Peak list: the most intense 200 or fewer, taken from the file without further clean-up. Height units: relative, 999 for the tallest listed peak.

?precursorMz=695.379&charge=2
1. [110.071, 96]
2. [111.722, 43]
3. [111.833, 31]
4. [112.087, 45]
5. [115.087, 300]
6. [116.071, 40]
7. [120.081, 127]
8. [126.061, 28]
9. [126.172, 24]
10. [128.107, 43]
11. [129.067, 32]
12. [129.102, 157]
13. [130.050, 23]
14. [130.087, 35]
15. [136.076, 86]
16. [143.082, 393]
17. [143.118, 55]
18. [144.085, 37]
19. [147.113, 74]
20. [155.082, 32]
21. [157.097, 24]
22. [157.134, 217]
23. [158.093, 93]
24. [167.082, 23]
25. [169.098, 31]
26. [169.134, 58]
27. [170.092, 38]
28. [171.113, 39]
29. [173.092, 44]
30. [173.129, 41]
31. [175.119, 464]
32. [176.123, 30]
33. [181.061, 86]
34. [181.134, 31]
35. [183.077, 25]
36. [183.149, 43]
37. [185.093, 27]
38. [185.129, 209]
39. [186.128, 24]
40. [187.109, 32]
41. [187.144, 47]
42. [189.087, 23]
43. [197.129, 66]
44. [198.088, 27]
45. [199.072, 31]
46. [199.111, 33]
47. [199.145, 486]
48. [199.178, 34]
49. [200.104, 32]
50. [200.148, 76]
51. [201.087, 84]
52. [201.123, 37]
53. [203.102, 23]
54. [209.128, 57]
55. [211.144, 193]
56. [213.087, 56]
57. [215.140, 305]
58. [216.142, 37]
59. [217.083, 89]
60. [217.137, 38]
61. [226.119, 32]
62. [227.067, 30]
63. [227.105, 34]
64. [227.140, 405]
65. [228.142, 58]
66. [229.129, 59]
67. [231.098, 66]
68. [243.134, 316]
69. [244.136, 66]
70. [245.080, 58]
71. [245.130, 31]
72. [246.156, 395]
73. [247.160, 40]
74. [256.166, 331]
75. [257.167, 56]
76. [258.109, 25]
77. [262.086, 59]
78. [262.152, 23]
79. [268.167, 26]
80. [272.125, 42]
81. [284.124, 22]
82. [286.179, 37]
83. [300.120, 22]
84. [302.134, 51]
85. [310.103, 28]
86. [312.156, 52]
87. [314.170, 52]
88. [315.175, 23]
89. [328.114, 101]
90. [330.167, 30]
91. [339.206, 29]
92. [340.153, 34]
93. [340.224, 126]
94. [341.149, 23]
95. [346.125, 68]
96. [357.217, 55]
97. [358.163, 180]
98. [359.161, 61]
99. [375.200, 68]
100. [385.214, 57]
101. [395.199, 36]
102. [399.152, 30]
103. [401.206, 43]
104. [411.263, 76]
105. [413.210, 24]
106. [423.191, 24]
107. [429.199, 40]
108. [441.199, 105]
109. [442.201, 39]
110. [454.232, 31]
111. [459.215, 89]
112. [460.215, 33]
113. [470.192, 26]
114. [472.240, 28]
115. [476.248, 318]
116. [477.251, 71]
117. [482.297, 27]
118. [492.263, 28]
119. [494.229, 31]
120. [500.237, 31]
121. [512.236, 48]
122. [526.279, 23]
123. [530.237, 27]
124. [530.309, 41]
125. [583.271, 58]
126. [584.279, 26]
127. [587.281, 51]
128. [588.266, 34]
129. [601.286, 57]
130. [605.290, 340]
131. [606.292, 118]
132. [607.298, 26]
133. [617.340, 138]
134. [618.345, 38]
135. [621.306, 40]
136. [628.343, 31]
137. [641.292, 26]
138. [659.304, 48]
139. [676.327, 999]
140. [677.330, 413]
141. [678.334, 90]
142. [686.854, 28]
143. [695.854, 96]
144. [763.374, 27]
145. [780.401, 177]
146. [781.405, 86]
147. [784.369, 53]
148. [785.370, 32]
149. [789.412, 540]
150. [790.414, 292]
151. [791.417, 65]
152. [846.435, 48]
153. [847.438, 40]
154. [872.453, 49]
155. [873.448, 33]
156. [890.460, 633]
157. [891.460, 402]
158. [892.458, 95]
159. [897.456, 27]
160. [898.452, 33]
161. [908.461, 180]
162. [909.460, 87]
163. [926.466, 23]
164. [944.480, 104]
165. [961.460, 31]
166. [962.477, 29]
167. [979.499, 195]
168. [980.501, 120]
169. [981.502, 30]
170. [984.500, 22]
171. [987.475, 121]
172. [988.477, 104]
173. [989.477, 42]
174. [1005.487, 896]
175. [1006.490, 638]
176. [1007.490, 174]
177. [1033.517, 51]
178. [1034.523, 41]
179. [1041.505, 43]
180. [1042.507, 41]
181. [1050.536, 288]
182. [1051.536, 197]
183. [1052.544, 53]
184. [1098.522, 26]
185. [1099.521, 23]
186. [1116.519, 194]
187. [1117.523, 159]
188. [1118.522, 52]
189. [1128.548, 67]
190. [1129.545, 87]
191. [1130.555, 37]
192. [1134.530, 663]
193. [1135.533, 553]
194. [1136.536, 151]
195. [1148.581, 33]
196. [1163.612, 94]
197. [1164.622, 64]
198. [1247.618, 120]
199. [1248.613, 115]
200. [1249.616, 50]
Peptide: [+42.0106]-ALIAAQYSGAQVR
Confidence in the match: 0.80
Runners-up: something unlisted, probability 0.20
Peak identities: 112.09 imm. R-NH3; 136.08 imm. Y; 158.09 y1-NH3; 175.12 y1; 176.12 y1 isotope; 199.15 a2; 200.15 a2 isotope; 209.13 b2-H2O; 227.14 b2; 228.14 b2 isotope; 256.17 internal IAA; 257.17 internal IAA isotope; 340.22 b3; 411.26 b4; 482.30 b5; 530.31 y5; 617.34 y6; 618.35 y6 isotope; 763.37 y7-NH3; 780.40 y7; 781.41 y7 isotope; 908.46 y8; 909.46 y8 isotope; 962.48 y9-NH3; 979.50 y9; 980.50 y9 isotope; 981.50 y9 2nd isotope; 1033.52 y10-NH3; 1034.52 y10-NH3 isotope; 1050.54 y10; 1051.54 y10 isotope; 1052.54 y10 2nd isotope; 1163.61 y11; 1164.62 y11 isotope

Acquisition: Sampled organism(s): Homo sapiens. Sample details: material: integrin adhesion complexes from keratinocytes; time: 72 h culture; extract: DTBP-crosslinked integrin adhesion complex isolation, in-gel trypsin digestion. Digestion: trypsin. Run on Q Exactive HF.